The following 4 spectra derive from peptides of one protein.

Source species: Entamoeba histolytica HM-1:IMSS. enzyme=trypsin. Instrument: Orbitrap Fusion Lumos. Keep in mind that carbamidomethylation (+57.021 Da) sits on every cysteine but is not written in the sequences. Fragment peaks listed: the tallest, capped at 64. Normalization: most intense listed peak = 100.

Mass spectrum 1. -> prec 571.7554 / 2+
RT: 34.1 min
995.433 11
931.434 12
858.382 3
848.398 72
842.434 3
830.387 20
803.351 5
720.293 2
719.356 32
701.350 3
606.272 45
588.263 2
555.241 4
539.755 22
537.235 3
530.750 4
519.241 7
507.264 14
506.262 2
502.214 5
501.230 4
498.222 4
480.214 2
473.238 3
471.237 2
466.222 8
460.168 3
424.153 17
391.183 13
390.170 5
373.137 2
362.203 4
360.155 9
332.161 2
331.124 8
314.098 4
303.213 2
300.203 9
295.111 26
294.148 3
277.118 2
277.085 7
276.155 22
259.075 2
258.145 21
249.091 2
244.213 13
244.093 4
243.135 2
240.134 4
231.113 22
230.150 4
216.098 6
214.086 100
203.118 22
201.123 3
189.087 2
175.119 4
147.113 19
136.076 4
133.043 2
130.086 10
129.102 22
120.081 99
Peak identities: 120.081 = immonium F, 848.398 = y7, 606.272 = y5, 719.356 = y6, 295.111 = b2, 276.155 = y2, 231.113 = b2-64, 539.755 = parent-64^2, 129.102 = y1-18, 258.145 = y2-18, 830.387 = y7-18, 147.113 = y1, 424.153 = b3, 391.183 = y3, 931.434 = y8-64, 995.433 = y8, 130.086 = y1-17, 360.155 = b3-64, 466.222 = y8-64^2, 331.124 = int. SQD, 277.085 = int. M[Oxidation]E, 519.241 = y4, 216.098 = int. SQ, 803.351 = b7-64, 390.170 = int. M[Oxidation]EL, 502.214 = y4-17, 498.222 = y8^2, 501.230 = y4-18, 244.093 = int. QD, 473.238 = b4-64, 701.350 = y6-18, 537.235 = b4, 460.168 = int. SQDE, 201.123 = int. LS, 588.263 = y5-18, 243.135 = int. EL, 373.137 = int. QDE, 259.075 = int. M[Oxidation]E-18, 249.091 = int. M[Oxidation]E-28
First choice: FM[Oxidation]ELSQDEK
Confidence: almost certain, 99%

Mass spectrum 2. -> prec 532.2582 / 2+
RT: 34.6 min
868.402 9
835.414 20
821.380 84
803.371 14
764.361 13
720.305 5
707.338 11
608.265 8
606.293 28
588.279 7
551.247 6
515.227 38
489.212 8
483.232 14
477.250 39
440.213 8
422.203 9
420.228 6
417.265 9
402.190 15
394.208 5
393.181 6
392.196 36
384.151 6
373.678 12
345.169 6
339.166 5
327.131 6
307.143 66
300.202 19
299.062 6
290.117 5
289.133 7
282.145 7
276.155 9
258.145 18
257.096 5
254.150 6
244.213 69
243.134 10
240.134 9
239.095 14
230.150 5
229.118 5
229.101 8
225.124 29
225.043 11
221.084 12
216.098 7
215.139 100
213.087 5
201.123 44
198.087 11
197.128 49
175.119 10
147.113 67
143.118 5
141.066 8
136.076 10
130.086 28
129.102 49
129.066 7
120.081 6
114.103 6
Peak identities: 215.139 = a2, 821.380 = y8, 147.113 = y1, 307.143 = y2, 129.102 = y1-18, 477.250 = y4, 225.124 = b2-18, 130.086 = y1-17, 606.293 = y5, 402.190 = y8-18^2, 803.371 = y8-18, 764.361 = y7, 373.678 = y7-18^2, 707.338 = y6, 198.087 = int. GGT-18, 243.134 = b2, 440.213 = b5-18, 282.145 = b3-18, 588.279 = y5-18, 216.098 = int. GGT, 289.133 = y2-18, 420.228 = y3, 345.169 = y6-18^2, 339.166 = b4-18, 290.117 = y2-17
First choice: ELGGTEGICK
Confidence: almost certain, 99%

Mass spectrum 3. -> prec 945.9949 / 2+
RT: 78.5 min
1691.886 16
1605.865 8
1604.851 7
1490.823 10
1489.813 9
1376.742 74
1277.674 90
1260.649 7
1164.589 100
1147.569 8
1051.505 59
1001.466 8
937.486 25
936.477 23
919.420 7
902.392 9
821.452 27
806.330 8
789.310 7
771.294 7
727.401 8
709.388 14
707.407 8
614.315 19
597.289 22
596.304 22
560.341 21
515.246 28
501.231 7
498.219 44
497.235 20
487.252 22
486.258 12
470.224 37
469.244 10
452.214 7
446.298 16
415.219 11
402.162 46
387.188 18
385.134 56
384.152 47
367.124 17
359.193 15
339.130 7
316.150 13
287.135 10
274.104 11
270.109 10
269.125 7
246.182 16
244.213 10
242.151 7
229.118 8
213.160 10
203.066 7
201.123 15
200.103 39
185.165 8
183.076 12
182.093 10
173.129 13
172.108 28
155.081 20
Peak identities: 1164.589 = y10, 1277.674 = y11, 1376.742 = y12, 1051.505 = y9, 385.134 = b4-17, 384.152 = b4-18, 402.162 = b4, 498.219 = b5-17, 200.103 = b2, 172.108 = a2, 515.246 = b5, 821.452 = y7, 937.486 = parent-17^2, 936.477 = y8, 597.289 = b6-17, 487.252 = a5, 596.304 = b6-18, 560.341 = y5, 497.235 = b5-18, 614.315 = b6, 387.188 = int. ASDI, 246.182 = y2, 1691.886 = y15, 446.298 = y4, 201.123 = int. SI, 709.388 = b7-18, 173.129 = int. SI-28, 316.150 = int. SDI, 183.076 = b2-17, 274.104 = int. ASD, 415.219 = int. SDIV, 287.135 = b3, 1490.823 = y13 isotope, 213.160 = int. IV, 182.093 = b2-18, 270.109 = b3-17, 1489.813 = y13, 727.401 = b7, 707.407 = y6, 229.118 = int. DI, 185.165 = int. IV-28, 1605.865 = y14 isotope, 1147.569 = y10-17, 203.066 = int. SD, 269.125 = b3-18, 1604.851 = y14, 1260.649 = y11-17
First choice: QASDIVILDDNFNSIVK
Confidence: almost certain, 99%

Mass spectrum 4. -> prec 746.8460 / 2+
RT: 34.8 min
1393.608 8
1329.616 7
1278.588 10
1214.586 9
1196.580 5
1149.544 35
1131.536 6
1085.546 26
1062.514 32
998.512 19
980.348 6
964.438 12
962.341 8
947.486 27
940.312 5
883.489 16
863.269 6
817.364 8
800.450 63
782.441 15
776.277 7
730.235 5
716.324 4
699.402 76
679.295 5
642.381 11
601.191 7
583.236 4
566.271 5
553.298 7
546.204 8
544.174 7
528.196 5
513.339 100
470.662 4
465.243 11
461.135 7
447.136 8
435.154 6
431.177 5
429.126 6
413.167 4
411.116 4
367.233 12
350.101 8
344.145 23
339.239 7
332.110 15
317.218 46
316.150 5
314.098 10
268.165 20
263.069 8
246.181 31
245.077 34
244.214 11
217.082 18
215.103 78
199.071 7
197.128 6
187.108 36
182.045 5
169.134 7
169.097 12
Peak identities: 513.339 = y5, 215.103 = b2, 699.402 = y7, 800.450 = y8, 317.218 = y3, 187.108 = a2, 1149.544 = y11, 245.077 = int. DE, 1062.514 = y10, 246.181 = y2, 947.486 = y9, 1085.546 = y11-64, 344.145 = b3, 268.165 = int. PVA, 998.512 = y10-64, 217.082 = int. ES, 883.489 = y9-64, 332.110 = int. DES, 782.441 = y8-18, 367.233 = int. PVAV, 465.243 = y9-18^2, 642.381 = y6, 1278.588 = y12, 314.098 = int. DES-18, 1214.586 = y12-64, 447.136 = int. DESD, 1393.608 = y13, 263.069 = int. DM[Oxidation], 350.101 = int. SDM[Oxidation], 962.341 = b9-18, 546.204 = b5, 199.071 = int. ES-18, 1329.616 = y13-64, 169.134 = int. PV-28, 776.277 = b7-18, 197.128 = int. PV, 435.154 = int. M[Oxidation]TGE, 980.348 = b9, 1131.536 = y11-18, 431.177 = b4, 316.150 = a3, 528.196 = b5-18, 566.271 = y11-18^2, 413.167 = b4-18
First choice: VDESDM[Oxidation]TGEPVAVK
Confidence: almost certain, 99%

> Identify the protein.
Calcium-transporting ATPase (EHI_030830, C4M1F1).

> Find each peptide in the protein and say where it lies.
ELGGTEGICK (46-55), FMELSQDEK (164-172), VDESDMTGEPVAVK (220-233), QASDIVILDDNFNSIVK (746-762).

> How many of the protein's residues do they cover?
5% of the sequence (50 out of 1026 residues).